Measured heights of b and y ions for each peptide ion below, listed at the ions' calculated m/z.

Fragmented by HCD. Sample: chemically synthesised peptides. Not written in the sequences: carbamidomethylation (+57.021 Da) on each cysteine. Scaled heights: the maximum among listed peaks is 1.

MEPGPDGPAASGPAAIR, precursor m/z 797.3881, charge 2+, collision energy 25
175.119=0.005 [y_1+];261.090=0.017 [b_2+];288.203=0.003 [y_2+];359.240=0.001 [y_3+];415.165=0.005 [b_4+]
455.759=0.001 [y_10++];484.270=0.001 [y_11++];512.217=0.001 [b_5+];527.330=0.003 [y_5+];541.783=0.001 [y_12++]
584.352=0.007 [y_6+];590.309=0.030 [y_13++];618.820=0.012 [y_14++];627.244=0.003 [b_6+];667.347=1.000 [y_15++]
671.383=0.017 [y_7+];684.266=0.005 [b_7+];731.868=0.010 [y_16++];742.421=0.008 [y_8+];781.319=0.001 [b_8+]
813.458=0.002 [y_9+];852.356=0.002 [b_9+];910.510=0.015 [y_10+];923.393=0.003 [b_10+];967.532=0.040 [y_11+]
1010.425=0.001 [b_11+];1067.446=0.006 [b_12+];1082.559=0.002 [y_12+];1179.612=0.008 [y_13+];1235.536=0.001 [b_14+]
1236.633=0.006 [y_14+];1306.573=0.001 [b_15+];1333.686=0.015 [y_15+];1419.657=0.001 [b_16+]

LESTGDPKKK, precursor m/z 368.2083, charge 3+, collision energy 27
147.113=0.467 [y_1+];243.134=0.243 [b_2+];250.681=1.000 [y_4++];275.208=0.159 [y_2+];336.706=0.101 [y_6++]
387.229=0.264 [y_7++];403.303=0.082 [y_3+];430.745=0.618 [y_8++];495.267=0.200 [y_9++];500.355=0.500 [y_4+]
672.404=0.199 [y_6+];773.452=0.091 [y_7+]

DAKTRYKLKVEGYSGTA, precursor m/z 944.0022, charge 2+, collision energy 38
187.071=0.235 [b_2+];191.103=0.313 [y_2+];552.830=0.287 [b_9++];572.315=0.232 [b_5+];776.928=0.311 [b_13++]
820.444=0.239 [b_14++];848.954=0.254 [b_15++];863.473=0.793 [b_7+];976.557=0.400 [b_8+];1104.652=1.000 [b_9+]
1332.763=0.245 [b_11+]

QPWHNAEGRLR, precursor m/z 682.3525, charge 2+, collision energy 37
175.119=1.000 [y_1+];226.119=0.083 [b_2+];288.203=0.208 [y_2+];412.198=0.171 [b_3+];476.757=0.637 [y_8++]
501.326=0.436 [y_4+];538.755=0.085 [b_9++];549.257=0.105 [b_4+];569.797=0.569 [y_9++];595.297=0.343 [b_10++]
618.323=0.553 [y_10++];630.368=0.085 [y_5+];701.405=0.259 [y_6+];815.448=0.496 [y_7+];952.507=0.338 [y_8+]
1138.586=0.289 [y_9+];1189.586=0.072 [b_10+]